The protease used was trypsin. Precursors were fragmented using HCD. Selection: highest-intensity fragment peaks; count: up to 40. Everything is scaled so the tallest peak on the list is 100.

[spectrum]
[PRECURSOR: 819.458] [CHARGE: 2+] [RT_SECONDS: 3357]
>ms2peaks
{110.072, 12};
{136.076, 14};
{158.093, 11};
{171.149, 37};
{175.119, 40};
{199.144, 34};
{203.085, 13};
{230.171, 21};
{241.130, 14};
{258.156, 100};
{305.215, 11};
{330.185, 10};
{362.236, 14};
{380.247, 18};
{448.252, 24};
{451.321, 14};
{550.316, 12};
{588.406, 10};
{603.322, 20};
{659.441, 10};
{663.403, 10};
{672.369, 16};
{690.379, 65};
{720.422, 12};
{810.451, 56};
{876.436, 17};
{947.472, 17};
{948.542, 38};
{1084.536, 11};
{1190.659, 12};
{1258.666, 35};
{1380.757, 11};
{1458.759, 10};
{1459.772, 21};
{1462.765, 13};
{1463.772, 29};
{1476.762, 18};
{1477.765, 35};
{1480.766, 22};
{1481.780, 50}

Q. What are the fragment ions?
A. 158.093: y1-NH3, 175.119: y1, 258.156: y2-H2O, 305.215: whole tag, 362.236: b1, 448.252: y4, 550.316: b3, 663.403: b4, 672.369: y6-H2O, 690.379: y6, 720.422: b5, 810.451: precursor-H2O²⁺, 948.542: b7, 1190.659: b9, 1258.666: y12-H2O

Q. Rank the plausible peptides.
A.
1. [+304.2071]-GSTLGLDIETATR, probability 98%

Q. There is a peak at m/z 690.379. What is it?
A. The peak at m/z 690.379 is y6: the last 6 residues (IETATR), charge 1+.

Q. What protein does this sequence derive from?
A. Non-structural protein 1 (NS1, A0A2L1L274, Influenza A), residues 47 to 59; it is shared, with other genes numbering 1.